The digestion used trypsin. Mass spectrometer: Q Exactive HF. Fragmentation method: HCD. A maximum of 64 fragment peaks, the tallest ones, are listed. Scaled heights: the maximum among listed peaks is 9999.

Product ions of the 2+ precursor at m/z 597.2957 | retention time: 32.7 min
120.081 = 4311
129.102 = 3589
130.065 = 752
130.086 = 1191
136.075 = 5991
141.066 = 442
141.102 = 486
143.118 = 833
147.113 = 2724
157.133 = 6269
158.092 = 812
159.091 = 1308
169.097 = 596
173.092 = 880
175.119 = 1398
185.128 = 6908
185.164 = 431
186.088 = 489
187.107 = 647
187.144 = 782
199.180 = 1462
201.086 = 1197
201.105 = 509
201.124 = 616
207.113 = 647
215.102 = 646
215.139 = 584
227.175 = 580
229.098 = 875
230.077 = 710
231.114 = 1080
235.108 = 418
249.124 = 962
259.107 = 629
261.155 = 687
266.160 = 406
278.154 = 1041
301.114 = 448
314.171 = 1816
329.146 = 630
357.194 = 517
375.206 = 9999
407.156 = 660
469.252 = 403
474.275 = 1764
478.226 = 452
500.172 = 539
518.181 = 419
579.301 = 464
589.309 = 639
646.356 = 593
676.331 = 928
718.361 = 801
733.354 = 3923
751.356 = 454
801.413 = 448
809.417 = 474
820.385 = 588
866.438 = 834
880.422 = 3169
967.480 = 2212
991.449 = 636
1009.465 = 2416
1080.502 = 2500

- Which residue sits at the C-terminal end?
  K (lysine).

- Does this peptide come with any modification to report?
  Modifications to report: none.

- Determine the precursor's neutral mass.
  Taking the proton mass 1.00728 off the m/z and then multiplying by 2 gives 1192.577 Da.

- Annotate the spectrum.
  375.206 is y3 | 185.128 is b2 | 157.133 is a2 | 120.081 is Imm-F | 733.354 is y7 | 129.102 is y1-H2O | 880.422 is y8 | 147.113 is y1 | 1080.502 is y10 | 1009.465 is y9 | 314.171 is b3 | 474.275 is y4 | 201.086 is internal AE | 130.086 is y1-NH3 | 278.154 is y2 | 676.331 is y6 | 173.092 is internal AE-CO | 407.156 is internal FGSD | 187.107 is internal DV-CO | 215.102 is internal DV | 991.449 is y9-H2O | 357.194 is y3-H2O

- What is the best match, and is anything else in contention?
  - IAEFGSDVPMK (99%)

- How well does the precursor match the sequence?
  The mass error is -2.5 ppm, as the calculated m/z is 597.2972.

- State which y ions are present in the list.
  y1, y2, y3, y4, y6, y7, y8, y9 and y10.

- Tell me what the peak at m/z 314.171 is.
  The ion observed at m/z 314.171 is b3. It represents the first 3 residues (IAE), charge 1+.

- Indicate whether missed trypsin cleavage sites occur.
  Missed sites: 0.